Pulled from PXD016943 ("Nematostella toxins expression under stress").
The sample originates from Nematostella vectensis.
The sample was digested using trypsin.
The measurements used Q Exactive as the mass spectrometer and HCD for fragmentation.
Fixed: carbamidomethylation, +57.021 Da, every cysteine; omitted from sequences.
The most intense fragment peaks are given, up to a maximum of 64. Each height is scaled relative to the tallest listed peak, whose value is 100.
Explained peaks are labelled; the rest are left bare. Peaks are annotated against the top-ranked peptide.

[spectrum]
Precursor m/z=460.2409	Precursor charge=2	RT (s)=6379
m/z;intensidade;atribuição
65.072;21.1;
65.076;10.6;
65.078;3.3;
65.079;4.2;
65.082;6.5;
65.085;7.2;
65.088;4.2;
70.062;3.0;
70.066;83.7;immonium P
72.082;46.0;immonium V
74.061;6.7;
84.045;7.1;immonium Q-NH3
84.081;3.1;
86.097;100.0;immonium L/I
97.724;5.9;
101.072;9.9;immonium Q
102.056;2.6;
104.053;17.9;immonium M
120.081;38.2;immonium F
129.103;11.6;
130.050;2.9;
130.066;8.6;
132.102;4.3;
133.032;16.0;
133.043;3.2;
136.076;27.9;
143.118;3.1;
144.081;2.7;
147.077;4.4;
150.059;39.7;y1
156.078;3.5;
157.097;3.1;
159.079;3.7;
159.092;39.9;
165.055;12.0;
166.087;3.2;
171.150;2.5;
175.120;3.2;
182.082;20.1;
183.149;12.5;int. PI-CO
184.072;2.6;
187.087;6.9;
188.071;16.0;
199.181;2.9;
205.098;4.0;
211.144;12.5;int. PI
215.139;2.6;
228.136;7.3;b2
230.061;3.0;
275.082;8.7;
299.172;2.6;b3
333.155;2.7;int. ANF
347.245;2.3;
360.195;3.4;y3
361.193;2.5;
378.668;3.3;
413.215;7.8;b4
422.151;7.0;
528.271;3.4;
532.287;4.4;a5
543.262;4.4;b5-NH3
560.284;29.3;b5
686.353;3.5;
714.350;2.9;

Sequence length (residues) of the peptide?
Its length is 8 residues.

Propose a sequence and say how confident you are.
1. VQANFPIM, highly likely, 90%